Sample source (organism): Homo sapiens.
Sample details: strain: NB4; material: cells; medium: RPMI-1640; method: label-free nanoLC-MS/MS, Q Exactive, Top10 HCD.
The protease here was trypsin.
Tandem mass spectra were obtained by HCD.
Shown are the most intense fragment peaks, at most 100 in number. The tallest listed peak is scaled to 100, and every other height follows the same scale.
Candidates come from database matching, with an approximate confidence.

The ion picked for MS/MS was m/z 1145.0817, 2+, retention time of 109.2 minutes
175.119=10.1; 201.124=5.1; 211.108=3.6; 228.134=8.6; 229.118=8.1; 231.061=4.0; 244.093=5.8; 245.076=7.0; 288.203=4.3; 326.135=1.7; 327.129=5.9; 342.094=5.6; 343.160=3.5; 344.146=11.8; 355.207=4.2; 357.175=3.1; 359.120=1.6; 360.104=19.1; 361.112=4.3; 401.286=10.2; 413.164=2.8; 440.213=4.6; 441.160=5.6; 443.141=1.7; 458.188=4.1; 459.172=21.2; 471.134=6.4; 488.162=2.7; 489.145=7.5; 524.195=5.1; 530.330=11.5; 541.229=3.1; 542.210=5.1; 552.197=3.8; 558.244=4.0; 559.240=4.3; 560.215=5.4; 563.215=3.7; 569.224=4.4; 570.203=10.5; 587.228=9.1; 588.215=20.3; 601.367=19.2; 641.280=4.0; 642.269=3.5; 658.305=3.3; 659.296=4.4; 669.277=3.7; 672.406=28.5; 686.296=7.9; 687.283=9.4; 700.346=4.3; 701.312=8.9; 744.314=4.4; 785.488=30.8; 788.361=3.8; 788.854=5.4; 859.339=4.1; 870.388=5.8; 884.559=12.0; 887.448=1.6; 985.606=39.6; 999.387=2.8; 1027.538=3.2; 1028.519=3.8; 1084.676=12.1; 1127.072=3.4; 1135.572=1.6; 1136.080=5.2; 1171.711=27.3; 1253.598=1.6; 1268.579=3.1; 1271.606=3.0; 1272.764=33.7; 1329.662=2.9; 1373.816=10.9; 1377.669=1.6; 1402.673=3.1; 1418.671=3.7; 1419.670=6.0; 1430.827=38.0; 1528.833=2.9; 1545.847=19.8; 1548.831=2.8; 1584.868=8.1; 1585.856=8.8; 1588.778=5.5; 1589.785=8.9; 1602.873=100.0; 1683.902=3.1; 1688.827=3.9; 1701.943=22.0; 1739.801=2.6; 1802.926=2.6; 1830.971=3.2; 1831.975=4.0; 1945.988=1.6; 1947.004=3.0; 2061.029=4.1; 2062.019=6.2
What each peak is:
y_1	175.119
y_2	288.203
y_3	401.286
y_4	530.330
y_5	601.367
y_6	672.406
y_7	785.488
y_8	884.559
y_9	985.606
y_10	1084.676
y_11	1171.711
y_12	1272.764
y_13	1373.816
y_14	1430.827
y_15	1545.847
y_16	1602.873
y_17	1701.943
y_18	1830.971
y_19	1945.988
y_20	2061.029
b_2	229.118
b_3	344.146
b_4	459.172
b_5	588.215
b_6	687.283
b_7	744.314
b_8	859.339
y_15-NH3	1528.833
y_16-H2O	1584.868
y_16-NH3	1585.856
b_2-H2O	211.108
b_3-H2O	326.135
b_4-H2O	441.160
b_5-H2O	570.203
b_6-H2O	669.277
b_10-H2O	999.387
a_2	201.124
precursor-H2O^2	1136.080
internal DD	231.061
internal Q[Deamidated]D	245.076
internal Q[Deamidated]DD	360.104
internal Q[Deamidated]DDE	489.145
y_18 13C	1831.975
y_19 13C	1947.004
y_20 13C	2062.019
What it could be:
#1 VQ[Deamidated]DDEVGDGTTSVTVLAAELLR (confidence 95%)
Modified residues: deamidation on Q2
Chemical formula: C96H161N25O39
Monoisotopic mass: 2288.1384 Da
Source protein: T-complex protein 1 subunit beta (CCT2, P78371)
Location: 90-111
Protein's organism: Homo sapiens
Observed mass: 2288.149 Da
Stretches of unproven order: V1-Q2